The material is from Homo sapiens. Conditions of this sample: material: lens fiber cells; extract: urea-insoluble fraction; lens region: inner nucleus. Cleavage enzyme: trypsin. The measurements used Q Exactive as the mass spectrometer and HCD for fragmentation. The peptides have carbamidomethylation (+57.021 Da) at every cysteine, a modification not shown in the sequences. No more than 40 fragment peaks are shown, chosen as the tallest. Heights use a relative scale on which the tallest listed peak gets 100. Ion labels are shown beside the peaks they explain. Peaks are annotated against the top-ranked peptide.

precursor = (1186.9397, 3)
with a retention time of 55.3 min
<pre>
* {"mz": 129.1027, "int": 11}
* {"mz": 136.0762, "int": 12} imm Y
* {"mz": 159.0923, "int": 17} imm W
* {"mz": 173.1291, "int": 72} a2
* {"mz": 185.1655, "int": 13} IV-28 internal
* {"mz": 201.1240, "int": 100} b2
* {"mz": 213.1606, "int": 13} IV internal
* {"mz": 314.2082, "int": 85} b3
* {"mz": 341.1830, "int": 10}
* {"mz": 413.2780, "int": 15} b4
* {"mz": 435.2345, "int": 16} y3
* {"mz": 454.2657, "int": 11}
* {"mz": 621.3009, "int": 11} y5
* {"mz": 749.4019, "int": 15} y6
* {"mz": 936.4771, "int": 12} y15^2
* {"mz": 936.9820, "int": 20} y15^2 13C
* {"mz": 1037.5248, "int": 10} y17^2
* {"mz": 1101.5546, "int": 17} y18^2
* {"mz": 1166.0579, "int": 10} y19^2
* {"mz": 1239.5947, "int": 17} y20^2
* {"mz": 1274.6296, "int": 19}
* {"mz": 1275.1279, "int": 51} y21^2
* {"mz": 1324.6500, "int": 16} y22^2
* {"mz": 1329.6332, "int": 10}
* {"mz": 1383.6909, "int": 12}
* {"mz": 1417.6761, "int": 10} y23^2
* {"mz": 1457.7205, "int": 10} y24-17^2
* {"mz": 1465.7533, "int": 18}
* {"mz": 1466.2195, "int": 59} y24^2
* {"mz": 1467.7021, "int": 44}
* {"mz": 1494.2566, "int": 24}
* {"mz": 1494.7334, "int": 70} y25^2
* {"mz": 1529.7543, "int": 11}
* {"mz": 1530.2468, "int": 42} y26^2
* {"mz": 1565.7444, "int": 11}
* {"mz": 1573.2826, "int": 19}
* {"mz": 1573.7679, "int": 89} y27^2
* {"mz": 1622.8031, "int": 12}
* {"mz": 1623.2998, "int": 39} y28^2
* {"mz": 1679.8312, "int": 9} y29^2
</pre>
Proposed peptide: SIIVSAGPWVAFEQSN[Deamidated]FRGEMFILEKGEYPR, 0.75 / SIIVSAGPWVAFEQ[Deamidated]SNFRGEMFILEKGEYPR, 0.05
Localization is not certain.
Measured neutral mass: 3557.797 Da